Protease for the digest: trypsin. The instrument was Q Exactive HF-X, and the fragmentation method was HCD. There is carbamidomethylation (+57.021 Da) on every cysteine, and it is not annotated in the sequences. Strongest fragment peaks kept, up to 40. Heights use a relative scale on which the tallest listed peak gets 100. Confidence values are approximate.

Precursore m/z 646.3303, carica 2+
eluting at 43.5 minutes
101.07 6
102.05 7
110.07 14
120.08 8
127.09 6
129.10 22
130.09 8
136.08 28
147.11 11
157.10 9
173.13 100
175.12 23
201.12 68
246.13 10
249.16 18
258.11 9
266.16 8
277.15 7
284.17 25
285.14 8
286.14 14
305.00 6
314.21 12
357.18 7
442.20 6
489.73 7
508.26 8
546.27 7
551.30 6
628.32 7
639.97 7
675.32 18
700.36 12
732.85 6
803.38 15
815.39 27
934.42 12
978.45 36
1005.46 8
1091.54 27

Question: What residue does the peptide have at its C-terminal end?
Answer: It is lysine (K).

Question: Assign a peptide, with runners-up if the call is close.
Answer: SILYDDSTIHK
Confidence: 99%
Other contenders: none close

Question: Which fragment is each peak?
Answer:
a2	173.13
b2	201.12
y8	978.45
imm. Y	136.08
y9	1091.54
y7	815.39
y2	284.17
y1-H2O	129.10
int(LY-CO)	249.16
imm. H	110.07
y6	700.36
b3	314.21
y1	147.11
y1-NH3	130.09
y2-H2O	266.16
y9(2+)	546.27
int(LY)	277.15
y8(2+)	489.73

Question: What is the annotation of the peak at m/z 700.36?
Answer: Ion: y6. m/z: 700.36. Corresponds to the last 6 residues (DSTIHK), charge 1+.